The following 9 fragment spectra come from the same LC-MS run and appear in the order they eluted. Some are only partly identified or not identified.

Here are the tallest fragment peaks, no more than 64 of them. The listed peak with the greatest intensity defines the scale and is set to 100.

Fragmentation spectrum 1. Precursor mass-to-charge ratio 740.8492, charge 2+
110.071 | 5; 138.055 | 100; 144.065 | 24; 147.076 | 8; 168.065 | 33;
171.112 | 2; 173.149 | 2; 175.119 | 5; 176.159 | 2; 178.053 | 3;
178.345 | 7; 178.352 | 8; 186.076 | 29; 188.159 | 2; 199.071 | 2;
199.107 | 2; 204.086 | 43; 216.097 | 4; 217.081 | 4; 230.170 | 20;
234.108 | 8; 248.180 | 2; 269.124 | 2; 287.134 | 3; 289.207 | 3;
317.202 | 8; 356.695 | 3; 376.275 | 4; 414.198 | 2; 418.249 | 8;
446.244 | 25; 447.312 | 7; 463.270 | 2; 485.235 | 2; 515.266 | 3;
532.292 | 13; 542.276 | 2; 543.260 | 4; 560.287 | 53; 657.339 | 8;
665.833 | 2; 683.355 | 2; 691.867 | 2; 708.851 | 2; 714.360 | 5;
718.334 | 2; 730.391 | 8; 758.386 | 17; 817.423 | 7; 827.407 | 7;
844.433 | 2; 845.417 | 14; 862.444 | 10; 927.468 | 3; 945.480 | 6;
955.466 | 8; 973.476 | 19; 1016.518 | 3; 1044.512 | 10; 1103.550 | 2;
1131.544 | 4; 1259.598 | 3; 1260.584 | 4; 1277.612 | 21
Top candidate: [+229.1629]-SENPTSQASQ with O-linked sugar of composition HexNAc1 (+203.079 Da) (unlocalised), probability 90%
Neutral mass: 1479.684 Da
Interpreted peaks:
138.055,HexNAc fragment
560.287,b3
204.086,HexNAc
168.065,HexNAc-2H2O
186.076,HexNAc-H2O
446.244,b2
144.065,HexNAc fragment
1277.612,Y0
230.170,whole tag
973.476,b7
758.386,b5
845.417,b6
532.292,a3
1044.512,b8
418.249,a2
147.076,y1
955.466,b7-18
234.108,y2
317.202,b1
657.339,b4
730.391,a5
817.423,a6
827.407,b6-18
945.480,a7
1131.544,b9
216.097,y2-18
217.081,y2-17
543.260,b3-17
287.134,y3-18
1016.518,a8
289.207,a1
718.334,y7
485.235,int. PTSQA
414.198,int. PTSQ
1103.550,a9
199.107,int. PT
542.276,b3-18
171.112,int. PT-28

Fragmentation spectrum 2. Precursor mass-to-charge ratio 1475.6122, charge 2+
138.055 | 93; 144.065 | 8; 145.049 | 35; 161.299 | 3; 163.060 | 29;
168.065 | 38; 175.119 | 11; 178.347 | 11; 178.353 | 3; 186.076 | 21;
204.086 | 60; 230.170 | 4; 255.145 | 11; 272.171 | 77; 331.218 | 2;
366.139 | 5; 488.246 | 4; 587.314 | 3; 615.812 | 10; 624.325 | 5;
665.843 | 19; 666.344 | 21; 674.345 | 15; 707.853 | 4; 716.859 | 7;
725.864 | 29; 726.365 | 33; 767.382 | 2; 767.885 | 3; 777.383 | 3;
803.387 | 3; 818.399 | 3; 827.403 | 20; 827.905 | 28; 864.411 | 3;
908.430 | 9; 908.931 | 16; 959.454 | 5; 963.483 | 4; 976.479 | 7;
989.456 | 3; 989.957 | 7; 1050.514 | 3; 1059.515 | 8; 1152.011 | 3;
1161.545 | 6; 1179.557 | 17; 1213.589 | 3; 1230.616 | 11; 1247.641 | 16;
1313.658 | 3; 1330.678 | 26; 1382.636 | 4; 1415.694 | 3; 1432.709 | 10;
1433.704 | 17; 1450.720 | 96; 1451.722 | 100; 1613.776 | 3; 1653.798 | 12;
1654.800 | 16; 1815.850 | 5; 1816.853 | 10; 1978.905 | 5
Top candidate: [+229.1629]-TN[+1702.5813]ESVSEPR, probability 90%
Modifications: a TMT 6/10/11-plex tag on the N-terminus and an N-glycan of composition HexNAc2Hex8 on N2; Calculated monoisotopic mass: 2949.2170 Da; Share of listed intensity explained: 73%; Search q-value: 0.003; Species: Homo sapiens; Neutral mass: 2949.210 Da
Interpreted peaks:
1451.722,Y1 M+1
1450.720,Y1
138.055,HexNAc fragment
272.171,y2
204.086,HexNAc
168.065,HexNAc-2H2O
726.365,Y1^2 M+1
725.864,Y1^2
827.905,Y2^2 M+1
186.076,HexNAc-H2O
827.403,Y2^2
908.931,Y3^2 M+1
1247.641,Y0
1654.800,Y2 M+1
674.345,y6
1653.798,Y2
255.145,y2-17
175.119,y1
1816.853,Y3 M+1
908.430,Y3^2
144.065,HexNAc fragment
976.479,b7
1815.850,Y3
366.139,HexHexNAc
624.325,Y0^2
959.454,b7-17
230.170,whole tag
488.246,y4
803.387,y7
989.456,Y4^2
587.314,y5
331.218,b1

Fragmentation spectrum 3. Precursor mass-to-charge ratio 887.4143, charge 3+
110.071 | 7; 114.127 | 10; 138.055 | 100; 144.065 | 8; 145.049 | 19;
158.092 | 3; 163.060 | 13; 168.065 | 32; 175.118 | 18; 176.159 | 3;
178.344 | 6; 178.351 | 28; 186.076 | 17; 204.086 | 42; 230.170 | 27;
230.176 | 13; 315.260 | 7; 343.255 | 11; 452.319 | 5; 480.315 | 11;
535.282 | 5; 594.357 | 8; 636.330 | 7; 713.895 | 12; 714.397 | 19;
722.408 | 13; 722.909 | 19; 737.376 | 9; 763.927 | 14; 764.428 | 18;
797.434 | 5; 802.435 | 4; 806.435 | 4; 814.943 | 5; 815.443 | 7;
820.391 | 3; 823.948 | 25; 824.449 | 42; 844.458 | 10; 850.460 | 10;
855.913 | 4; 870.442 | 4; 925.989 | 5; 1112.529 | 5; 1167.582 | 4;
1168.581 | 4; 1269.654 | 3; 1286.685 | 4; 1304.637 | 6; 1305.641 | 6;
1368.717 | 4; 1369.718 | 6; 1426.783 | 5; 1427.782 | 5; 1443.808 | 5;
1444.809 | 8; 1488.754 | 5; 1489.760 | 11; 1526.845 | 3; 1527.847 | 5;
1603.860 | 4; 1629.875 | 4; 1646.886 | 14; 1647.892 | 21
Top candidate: [+229.1629]-LHN[+1216.4229]LTTGTTTR, probability 90%
Modifications: a TMT 6/10/11-plex tag on the N-terminus and an N-glycan of composition HexNAc2Hex5 on N3; Calculated monoisotopic mass: 2659.2273 Da; Share of listed intensity explained: 62%; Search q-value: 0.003; Species: Mus musculus; Neutral mass: 2659.221 Da
Interpreted peaks:
138.055,HexNAc fragment
204.086,HexNAc
824.449,Y1^2 M+1
168.065,HexNAc-2H2O
230.170,whole tag
823.948,Y1^2
1647.892,Y1 M+1
722.909,Y0^2 M+1
175.118,y1
186.076,HexNAc-H2O
1646.886,Y1
722.408,Y0^2
480.315,b2
343.255,b1
850.460,y8
737.376,y7
144.065,HexNAc fragment
1444.809,Y0 M+1
594.357,b3
110.071,Imm-H
315.260,a1
636.330,y6
1443.808,Y0
452.319,a2
535.282,y5
158.092,y1-17

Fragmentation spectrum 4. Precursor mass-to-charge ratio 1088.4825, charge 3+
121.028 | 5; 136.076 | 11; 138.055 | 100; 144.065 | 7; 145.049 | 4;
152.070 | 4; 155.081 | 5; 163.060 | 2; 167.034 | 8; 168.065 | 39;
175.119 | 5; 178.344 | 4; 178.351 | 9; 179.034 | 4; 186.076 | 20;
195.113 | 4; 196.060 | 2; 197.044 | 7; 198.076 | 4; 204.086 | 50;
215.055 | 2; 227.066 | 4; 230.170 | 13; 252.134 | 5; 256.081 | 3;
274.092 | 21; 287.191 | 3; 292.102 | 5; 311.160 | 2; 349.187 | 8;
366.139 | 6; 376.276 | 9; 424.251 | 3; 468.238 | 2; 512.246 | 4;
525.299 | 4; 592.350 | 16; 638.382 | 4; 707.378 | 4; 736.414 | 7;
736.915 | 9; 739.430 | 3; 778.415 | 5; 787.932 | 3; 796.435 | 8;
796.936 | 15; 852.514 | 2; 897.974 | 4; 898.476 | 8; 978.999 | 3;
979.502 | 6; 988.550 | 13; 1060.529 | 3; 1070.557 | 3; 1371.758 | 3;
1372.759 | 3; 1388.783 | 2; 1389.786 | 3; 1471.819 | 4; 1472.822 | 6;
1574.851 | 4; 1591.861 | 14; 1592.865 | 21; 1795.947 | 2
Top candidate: [+229.1629]-GHTLTLN[+1872.6505]FTR selected as M+2, probability 90%
Modifications: a TMT 6/10/11-plex tag on the N-terminus and an N-glycan of composition HexNAc3Hex6NeuAc1 on N7; Calculated monoisotopic mass: 3260.4280 Da; Share of listed intensity explained: 65%; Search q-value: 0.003; Species: Homo sapiens; Neutral mass: 3262.426 Da (M+2 peak)
Interpreted peaks:
138.055,HexNAc fragment
204.086,HexNAc
168.065,HexNAc-2H2O
1592.865,Y1 M+1
274.092,NeuAc-H2O
186.076,HexNAc-H2O
796.936,Y1^2 M+1
1591.861,Y1
230.170,whole tag
898.476,Y2^2 M+1
796.435,Y1^2
144.065,HexNAc fragment
366.139,HexHexNAc
979.502,Y3^2 M+1
175.119,y1
292.102,NeuAc
897.974,Y2^2
638.382,b4
525.299,b3
424.251,b2
287.191,b1
1389.786,Y0 M+1
739.430,b5
978.999,Y3^2
852.514,b6
1388.783,Y0

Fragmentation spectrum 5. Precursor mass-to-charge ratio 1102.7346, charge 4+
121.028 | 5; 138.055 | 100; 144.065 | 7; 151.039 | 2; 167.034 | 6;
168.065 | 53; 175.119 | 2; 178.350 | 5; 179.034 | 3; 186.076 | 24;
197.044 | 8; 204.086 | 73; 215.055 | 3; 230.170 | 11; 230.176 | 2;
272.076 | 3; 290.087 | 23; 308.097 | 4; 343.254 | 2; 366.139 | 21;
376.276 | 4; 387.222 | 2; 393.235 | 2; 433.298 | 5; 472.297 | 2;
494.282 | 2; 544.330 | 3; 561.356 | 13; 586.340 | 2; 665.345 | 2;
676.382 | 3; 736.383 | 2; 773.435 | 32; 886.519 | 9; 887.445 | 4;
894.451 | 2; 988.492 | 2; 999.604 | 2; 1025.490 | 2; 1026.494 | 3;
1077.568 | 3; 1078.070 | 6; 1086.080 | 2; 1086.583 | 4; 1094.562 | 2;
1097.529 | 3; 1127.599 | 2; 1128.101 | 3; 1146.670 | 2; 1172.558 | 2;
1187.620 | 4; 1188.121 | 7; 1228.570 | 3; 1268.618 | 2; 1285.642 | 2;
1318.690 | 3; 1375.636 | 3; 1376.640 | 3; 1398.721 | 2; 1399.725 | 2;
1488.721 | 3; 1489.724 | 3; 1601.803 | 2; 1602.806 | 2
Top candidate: [+229.1629]-YTGN[+2236.7623]ASAMFILPDQGK[+229.1629], probability 90%
Modifications: a TMT 6/10/11-plex tag on the N-terminus, an N-glycan of composition HexNAc4Hex5NeuGc2 on N4 and a TMT 6/10/11-plex tag on K16; Calculated monoisotopic mass: 4406.9121 Da; Share of listed intensity explained: 82%; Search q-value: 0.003; Neutral mass: 4406.909 Da
Interpreted peaks:
138.055,HexNAc fragment
204.086,HexNAc
168.065,HexNAc-2H2O
773.435,y5
186.076,HexNAc-H2O
290.087,NeuGc-H2O
366.139,HexHexNAc
561.356,y3
230.170,whole tag
886.519,y6
144.065,HexNAc fragment
1188.121,Y1^2 M+1
433.298,y2
1086.583,Y0^2 M+1
1187.620,Y1^2
308.097,NeuGc
376.276,y1
544.330,y3-17
676.382,y4
999.604,y7
1025.490,b8
665.345,b4
1146.670,y8
894.451,b7
393.235,b1
1172.558,b9
1086.080,Y0^2
1399.725,b11 M+1
1285.642,b10
494.282,b2
387.222,y5^2
1398.721,b11
736.383,b5
1268.618,b10-17

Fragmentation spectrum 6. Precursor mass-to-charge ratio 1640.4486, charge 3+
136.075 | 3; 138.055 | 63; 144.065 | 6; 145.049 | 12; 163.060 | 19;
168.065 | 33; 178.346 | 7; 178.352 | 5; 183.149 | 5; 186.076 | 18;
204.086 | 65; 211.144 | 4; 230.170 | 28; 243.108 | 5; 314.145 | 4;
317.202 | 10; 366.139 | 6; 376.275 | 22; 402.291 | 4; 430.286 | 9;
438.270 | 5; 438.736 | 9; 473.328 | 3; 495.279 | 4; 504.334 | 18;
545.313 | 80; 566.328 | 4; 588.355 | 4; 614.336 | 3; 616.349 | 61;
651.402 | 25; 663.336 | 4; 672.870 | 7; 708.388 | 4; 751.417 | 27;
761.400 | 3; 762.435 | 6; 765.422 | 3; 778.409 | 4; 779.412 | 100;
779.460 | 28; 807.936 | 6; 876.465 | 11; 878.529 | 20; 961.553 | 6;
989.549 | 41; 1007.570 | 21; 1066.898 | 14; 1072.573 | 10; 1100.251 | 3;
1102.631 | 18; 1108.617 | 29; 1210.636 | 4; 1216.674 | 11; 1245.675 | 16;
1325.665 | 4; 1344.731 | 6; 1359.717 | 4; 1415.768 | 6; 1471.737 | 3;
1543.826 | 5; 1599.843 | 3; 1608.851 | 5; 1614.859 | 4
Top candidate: none found
Neutral mass: 4918.324 Da

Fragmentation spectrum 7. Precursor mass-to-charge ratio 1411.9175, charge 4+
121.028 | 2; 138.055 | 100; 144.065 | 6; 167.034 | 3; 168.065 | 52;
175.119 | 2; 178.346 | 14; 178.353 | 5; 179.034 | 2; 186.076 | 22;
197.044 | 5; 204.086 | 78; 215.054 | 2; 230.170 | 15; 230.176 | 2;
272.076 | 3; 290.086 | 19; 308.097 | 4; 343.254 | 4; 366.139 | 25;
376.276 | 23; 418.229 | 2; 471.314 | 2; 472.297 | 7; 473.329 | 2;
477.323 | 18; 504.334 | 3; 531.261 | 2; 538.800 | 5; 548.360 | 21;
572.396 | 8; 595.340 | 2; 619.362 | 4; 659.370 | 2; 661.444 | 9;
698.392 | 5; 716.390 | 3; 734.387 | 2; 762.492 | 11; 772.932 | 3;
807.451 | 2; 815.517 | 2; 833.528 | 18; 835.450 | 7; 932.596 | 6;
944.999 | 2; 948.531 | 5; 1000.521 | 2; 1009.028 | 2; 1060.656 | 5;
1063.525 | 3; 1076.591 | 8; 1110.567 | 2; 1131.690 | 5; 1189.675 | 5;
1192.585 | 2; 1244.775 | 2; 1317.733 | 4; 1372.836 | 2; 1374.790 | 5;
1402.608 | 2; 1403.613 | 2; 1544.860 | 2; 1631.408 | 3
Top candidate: none found
Neutral mass: 5643.641 Da

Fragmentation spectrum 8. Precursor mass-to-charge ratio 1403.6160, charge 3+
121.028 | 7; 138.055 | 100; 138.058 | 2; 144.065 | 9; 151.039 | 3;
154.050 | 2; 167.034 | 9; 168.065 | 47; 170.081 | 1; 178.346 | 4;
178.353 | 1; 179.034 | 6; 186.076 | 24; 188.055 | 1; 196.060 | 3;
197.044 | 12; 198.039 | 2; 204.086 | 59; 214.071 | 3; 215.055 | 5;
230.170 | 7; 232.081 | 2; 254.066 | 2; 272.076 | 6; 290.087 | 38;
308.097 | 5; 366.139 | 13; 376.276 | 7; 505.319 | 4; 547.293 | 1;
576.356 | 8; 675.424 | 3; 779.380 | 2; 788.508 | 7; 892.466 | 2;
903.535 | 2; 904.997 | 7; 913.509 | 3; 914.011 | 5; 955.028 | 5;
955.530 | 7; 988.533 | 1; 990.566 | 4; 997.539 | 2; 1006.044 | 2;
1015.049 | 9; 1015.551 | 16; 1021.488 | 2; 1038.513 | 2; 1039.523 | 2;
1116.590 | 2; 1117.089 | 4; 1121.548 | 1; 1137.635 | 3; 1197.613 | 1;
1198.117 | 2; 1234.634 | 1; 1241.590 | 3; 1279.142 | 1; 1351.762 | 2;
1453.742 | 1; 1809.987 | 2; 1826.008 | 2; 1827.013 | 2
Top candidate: [+229.1629]-NMTLFSDLVAEK[+229.1629] carrying about 2383 Da of N-glycan of unsettled composition, probability 90%
Neutral mass: 4207.826 Da
Interpreted peaks:
138.055,HexNAc fragment
204.086,HexNAc
168.065,HexNAc-2H2O
290.087,NeuGc-H2O
186.076,HexNAc-H2O
1015.551,Y1^2 M+1
366.139,HexHexNAc
1015.049,Y1^2
144.065,HexNAc fragment
576.356,y3
376.276,y1
788.508,y5
230.170,whole tag
308.097,NeuGc
914.011,Y0^2 M+1
1117.089,Y2^2 M+1
505.319,y2
990.566,y7
913.509,Y0^2
675.424,y4
1137.635,y8
1827.013,Y0 M+1
1198.117,Y3^2 M+1
1116.590,Y2^2
1039.523,b7 M+1
1038.513,b7
1826.008,Y0
1021.488,b7-17
903.535,y6
1351.762,y10
1197.613,Y3^2

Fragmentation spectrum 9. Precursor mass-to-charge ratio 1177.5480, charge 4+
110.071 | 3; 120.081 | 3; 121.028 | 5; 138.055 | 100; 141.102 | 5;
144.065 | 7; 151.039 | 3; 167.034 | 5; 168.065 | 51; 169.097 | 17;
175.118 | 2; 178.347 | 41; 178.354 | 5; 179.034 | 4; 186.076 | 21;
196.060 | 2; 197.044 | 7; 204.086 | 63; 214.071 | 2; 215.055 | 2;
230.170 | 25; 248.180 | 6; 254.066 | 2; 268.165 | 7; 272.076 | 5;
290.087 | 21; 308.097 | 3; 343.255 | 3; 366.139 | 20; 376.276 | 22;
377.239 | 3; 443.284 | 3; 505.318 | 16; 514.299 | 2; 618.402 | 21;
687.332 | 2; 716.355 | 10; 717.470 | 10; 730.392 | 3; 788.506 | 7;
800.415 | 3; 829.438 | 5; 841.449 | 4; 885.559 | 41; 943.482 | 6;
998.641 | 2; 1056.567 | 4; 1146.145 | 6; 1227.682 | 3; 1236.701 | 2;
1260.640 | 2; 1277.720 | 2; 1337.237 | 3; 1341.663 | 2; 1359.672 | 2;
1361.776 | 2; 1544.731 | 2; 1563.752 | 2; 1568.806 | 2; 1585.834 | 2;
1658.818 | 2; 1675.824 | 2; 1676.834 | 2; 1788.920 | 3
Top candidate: unknown
Neutral mass: 4706.163 Da

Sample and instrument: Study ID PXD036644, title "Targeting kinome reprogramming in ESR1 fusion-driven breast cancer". Organisms in this study: Homo sapiens and Mus musculus. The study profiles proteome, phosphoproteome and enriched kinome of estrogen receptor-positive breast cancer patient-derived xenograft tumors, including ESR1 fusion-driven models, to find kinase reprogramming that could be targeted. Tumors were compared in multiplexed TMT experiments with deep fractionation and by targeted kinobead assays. Cryo-pulverized tumors lysed in 8M urea, LysC/trypsin digested, TMT11 labelled, high-pH RP fractionated (96 to 25 fractions); Fe-NTA phosphopeptide enrichment; Easy-nLC 1200 with Orbitrap Fusion Lumos, HCD. The peptides result from digestion with trypsin. MS/MS fragmentation: HCD.